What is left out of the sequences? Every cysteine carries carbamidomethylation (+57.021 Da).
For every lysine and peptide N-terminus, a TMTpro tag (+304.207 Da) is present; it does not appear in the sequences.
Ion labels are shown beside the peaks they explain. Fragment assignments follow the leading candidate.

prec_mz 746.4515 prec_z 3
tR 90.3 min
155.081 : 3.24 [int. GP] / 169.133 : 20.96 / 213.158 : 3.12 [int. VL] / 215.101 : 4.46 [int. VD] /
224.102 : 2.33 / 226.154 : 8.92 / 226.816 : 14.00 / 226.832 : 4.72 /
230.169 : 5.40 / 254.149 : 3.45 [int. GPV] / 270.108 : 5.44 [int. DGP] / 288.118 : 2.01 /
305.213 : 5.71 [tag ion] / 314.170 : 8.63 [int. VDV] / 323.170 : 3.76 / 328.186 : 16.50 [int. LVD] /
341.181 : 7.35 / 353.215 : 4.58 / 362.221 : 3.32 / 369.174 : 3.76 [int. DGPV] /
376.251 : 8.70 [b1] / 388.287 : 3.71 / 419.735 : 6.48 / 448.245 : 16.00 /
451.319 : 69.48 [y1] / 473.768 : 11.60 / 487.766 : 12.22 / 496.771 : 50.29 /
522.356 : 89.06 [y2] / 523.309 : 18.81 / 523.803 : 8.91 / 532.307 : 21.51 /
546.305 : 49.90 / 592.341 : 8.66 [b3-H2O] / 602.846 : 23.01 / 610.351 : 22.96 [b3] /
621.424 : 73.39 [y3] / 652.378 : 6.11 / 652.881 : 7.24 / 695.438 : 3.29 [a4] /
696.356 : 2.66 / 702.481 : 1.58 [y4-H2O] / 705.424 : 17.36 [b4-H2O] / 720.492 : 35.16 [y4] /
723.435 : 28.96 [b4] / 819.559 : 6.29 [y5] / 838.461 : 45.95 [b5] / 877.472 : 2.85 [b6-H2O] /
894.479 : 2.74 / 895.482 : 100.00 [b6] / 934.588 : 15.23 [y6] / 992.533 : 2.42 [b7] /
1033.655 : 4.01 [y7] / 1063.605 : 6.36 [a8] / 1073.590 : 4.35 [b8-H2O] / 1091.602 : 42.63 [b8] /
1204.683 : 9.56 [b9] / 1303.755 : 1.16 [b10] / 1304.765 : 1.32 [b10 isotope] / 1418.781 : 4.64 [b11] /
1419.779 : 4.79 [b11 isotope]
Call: AFSIDGPVLVDVVVAK (prob. 99%)
Mods: only the fixed ones
Chemical formula: C92[13C]14H175N19[15N]4O28
Precursor error: -0.1 ppm
Cleavages seen: 14 of 15
Observed mass: 2236.333 Da
Residues the ladder does not order: F2-S3

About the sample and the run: Digestion enzyme: trypsin. Spectrometer: Orbitrap Fusion Lumos.